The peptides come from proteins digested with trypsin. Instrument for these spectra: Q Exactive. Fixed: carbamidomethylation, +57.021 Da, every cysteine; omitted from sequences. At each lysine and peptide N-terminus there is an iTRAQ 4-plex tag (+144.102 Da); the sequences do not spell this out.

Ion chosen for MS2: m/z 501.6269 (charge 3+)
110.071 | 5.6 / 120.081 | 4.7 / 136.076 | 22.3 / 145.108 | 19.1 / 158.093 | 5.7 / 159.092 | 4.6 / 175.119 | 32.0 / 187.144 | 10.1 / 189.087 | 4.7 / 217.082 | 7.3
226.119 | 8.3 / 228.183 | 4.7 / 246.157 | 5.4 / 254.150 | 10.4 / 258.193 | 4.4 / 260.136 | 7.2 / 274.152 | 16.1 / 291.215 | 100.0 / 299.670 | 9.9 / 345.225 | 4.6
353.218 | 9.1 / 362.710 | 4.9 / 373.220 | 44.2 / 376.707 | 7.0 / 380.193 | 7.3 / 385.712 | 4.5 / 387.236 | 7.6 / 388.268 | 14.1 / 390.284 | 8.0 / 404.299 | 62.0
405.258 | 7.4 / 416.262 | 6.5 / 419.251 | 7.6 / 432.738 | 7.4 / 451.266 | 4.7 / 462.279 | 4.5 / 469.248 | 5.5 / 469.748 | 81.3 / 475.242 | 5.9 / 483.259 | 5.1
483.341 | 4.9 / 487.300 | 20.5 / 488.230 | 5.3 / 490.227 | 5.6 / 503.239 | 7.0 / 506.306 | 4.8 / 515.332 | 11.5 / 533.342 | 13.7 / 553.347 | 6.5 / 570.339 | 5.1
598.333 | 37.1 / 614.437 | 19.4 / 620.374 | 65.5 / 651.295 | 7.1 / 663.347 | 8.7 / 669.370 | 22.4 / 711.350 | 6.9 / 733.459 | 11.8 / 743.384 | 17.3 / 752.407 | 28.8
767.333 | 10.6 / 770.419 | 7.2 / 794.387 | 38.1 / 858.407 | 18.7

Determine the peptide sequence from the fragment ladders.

For the precursor at m/z 501.6269 in charge state 3+, the neutral mass is 1501.859 Da.

y series | from C-terminus | start H2O + H+ (19.018):
y1 291.215: +272.197 = K(+144.10)
y2 404.299: +113.084 = L/I
y3 533.342: +129.043 = E
y4 620.374: +87.032 = S
y5 733.459: +113.085 = L/I
Between the last y ion and the whole peptide (MH+): 769.41 = unidentified residues

b series | from N-terminus | start H+ (1.007):
b2 373.220: +372.213 = a gap (could be D + L/I, or E + V, or M + P, after taking off the terminal +144.10, in either order)
b4 598.333: +225.113 = a gap (could be P + Q, in either order)
b5 669.370: +71.037 = A
b6 770.419: +101.049 = T

These singly charged ions give only part of the sequence: {372.213}{225.113}ATLSELK. Any L could be I.

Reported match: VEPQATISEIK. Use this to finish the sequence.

- [+144.1021]-VE: calculated 372.213, observed 372.213
- PQ: calculated 225.111, observed 225.113
Peptide mass: 1501.860 Da (calculated).

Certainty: firm
Identified fragments:
ion	m/z
y1 +K	291.215
y2 +I	404.299
y3 +E	533.342
y4 +S	620.374
y5 +I	733.459
b2 +VE	373.220
b4 +PQ	598.333
b5 +A	669.370
b6 +T	770.419
y3-H2O	515.332
b6-H2O	752.407
a2	345.225
a4	570.339
internal-SE-CO	189.087
internal-SE	217.082
internal-PQ	226.119
cleaved tag	145.108